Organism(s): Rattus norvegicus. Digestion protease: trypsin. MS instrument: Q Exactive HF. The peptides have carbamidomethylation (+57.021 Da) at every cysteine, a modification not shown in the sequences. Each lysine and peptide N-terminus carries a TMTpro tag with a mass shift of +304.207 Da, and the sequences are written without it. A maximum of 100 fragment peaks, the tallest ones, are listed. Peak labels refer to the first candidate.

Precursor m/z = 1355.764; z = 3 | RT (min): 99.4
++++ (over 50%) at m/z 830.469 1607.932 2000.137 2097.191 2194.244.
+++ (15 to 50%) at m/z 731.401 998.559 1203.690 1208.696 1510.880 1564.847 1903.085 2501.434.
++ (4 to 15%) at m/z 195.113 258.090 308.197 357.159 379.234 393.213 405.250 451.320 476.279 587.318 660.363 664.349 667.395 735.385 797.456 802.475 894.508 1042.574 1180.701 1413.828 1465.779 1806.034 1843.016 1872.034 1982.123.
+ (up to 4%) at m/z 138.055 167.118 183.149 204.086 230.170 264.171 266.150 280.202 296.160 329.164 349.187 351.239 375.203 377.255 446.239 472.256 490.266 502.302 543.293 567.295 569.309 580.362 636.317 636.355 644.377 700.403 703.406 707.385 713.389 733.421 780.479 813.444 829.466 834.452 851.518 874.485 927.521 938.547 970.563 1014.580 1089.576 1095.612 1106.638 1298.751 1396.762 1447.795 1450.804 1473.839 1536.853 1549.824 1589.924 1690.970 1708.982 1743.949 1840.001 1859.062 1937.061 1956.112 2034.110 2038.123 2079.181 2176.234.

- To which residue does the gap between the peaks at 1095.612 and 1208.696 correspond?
  The gap amounts to 113.084; the matching residue is leucine or isoleucine (L/I) at residue mass 113.084.

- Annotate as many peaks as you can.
  167.118 = int PP-CO, 195.113 = int PP, 258.090 = int PC, 266.150 = int PAP, 296.160 = int PPT, 308.197 = int PIP, 357.159 = int PCV, 379.234 = int PAPI, 393.213 = int PPPT, 405.250 = int PPLP, 451.320 = y1, 476.279 = b2, 490.266 = int PPPPT, 502.302 = int PPLPP, 567.295 = int PIPCV, 580.362 = y2, 587.318 = int PPPPPT, 636.317 = int PAPIPC, 660.363 = b4, 664.349 = int PIPCVP, 667.395 = y3, 703.406 = a5, 713.389 = b5-H2O, 731.401 = b5, 780.479 = y4, 802.475 = a6, 813.444 = b6-NH3, 830.469 = b6, 851.518 = y5, 894.508 = y15-H2O 2+, 927.521 = b7, 938.547 = y6, 970.563 = a8, 998.559 = b8, 1095.612 = b9, 1106.638 = y8, 1180.701 = a10, 1203.690 = y9, 1208.696 = b10, 1413.828 = y11, 1465.779 = b12, 1510.880 = y12, 1536.853 = a13, 1564.847 = b13, 1589.924 = y13-H2O, 1607.932 = y13, 1690.970 = y14-H2O, 1708.982 = y14, 1806.034 = y15, 1872.034 = b16, 1903.085 = y16, 1982.123 = y17-H2O, 2000.137 = y17, 2079.181 = y18-H2O, 2097.191 = y18, 2176.234 = y19-H2O, 2194.244 = y19, 2501.434 = y22

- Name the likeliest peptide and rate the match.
  GNPSAVPAPIPCVPPLPPPPPTPPPLPPASALSEK
Estimated confidence: 0.99
Could also be: n/a

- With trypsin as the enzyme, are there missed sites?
  None present.

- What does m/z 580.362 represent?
  m/z 580.362 is assigned as y2, that is, the last 2 residues (EK), charge 1+.